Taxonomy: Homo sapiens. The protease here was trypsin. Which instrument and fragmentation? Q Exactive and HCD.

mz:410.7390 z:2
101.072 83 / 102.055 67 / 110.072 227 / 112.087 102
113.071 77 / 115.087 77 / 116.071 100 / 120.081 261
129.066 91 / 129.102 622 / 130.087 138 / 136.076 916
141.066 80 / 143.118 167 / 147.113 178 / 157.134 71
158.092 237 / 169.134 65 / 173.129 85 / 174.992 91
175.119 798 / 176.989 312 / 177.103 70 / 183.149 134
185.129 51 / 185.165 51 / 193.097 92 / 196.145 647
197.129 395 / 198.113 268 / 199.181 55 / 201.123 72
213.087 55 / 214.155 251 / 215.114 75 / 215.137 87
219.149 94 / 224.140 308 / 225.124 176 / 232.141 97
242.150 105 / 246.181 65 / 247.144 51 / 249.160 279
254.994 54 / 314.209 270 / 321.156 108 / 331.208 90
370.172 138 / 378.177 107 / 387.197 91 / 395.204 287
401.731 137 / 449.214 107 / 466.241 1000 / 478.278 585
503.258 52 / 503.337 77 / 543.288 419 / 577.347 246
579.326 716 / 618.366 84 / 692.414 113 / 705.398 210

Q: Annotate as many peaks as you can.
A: 175.12 y1+ +R | 395.20 y3+ +GY | 466.24 y4+ +A | 579.33 y5+ +I | 692.41 y6+ +L | 242.15 b2+ +QL | 158.09 y1-NH3+ | 321.16 y2-NH3+ | 378.18 y3-NH3+ | 449.21 y4-NH3+ | 224.14 b2-H2O+ | 225.12 b2-NH3+ | 101.07 a1+ | 214.16 a2+ | 401.73 precursor-H2O++ | 129.07 int AG | 157.13 int IA-CO | 185.13 int IA | 112.09 immonium R-NH3 | 136.08 immonium Y

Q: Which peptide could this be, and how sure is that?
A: QLIAGYR
Assignment confidence: 0.99